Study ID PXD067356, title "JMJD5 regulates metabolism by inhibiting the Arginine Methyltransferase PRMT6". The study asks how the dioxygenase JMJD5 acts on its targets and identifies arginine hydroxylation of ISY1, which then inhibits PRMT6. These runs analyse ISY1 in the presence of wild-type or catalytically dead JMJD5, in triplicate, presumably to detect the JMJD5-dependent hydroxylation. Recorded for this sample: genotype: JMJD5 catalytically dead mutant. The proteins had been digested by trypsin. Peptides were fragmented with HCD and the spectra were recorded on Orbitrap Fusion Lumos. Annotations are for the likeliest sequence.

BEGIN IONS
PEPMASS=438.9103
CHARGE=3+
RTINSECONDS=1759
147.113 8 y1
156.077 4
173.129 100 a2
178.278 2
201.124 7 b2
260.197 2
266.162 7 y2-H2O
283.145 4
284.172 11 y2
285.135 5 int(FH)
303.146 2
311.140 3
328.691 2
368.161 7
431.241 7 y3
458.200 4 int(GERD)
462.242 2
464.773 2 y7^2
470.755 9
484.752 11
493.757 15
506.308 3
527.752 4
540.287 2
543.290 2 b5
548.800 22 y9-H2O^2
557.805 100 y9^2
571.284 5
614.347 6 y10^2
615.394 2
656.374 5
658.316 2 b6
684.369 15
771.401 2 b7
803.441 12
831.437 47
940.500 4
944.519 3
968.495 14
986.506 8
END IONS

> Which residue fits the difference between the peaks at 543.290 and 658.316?
The gap equals 115.026 and corresponds to aspartate (D), which has a residue mass of 115.027.

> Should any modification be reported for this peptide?
No, there is none to report.

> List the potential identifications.
SIGERDLIFHK
Est. probability: 99%
Close rivals: none